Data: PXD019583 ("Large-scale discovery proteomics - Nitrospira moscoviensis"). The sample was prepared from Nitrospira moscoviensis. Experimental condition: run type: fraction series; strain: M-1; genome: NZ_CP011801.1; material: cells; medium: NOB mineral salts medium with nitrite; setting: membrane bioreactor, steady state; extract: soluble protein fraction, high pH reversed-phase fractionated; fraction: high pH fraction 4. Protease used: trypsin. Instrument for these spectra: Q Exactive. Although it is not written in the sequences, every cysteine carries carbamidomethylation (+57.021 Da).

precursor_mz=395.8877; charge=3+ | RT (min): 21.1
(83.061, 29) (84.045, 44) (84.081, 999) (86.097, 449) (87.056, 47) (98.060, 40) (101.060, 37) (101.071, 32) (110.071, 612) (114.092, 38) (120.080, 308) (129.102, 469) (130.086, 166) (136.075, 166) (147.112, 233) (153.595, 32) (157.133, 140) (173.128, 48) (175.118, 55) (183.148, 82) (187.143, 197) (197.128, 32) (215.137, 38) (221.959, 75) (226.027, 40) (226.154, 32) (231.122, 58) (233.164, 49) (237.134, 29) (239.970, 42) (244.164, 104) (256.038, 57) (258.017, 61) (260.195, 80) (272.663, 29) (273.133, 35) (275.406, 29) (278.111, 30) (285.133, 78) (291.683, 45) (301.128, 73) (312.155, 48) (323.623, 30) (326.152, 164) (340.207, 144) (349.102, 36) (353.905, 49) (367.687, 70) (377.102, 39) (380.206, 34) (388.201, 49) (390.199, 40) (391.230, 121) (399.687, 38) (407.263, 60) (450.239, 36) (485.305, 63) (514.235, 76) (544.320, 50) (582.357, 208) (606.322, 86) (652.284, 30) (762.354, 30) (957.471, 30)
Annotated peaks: 147.11 = y_1 +K; 260.20 = y_2 +I; 407.26 = y_3 +F; 544.32 = y_4 +H; 272.66 = y_4²⁺; 390.20 = b_6²⁺; 129.10 = y_1-H2O; 130.09 = y_1-NH3; 514.24 = HYNV internal; 84.08 = imm K-NH3; 86.10 = imm L/I; 87.06 = imm N; 110.07 = imm H; 120.08 = imm F; 136.08 = imm Y
Peptide matches:
1. KHYNVHFIK | secure
Molecular formula: C57H84N16O12 | Mass error: -3.5 ppm | Matched intensity: 56% | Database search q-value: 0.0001 | Organism: Nitrospira moscoviensis | Order taken from the database: K1-V5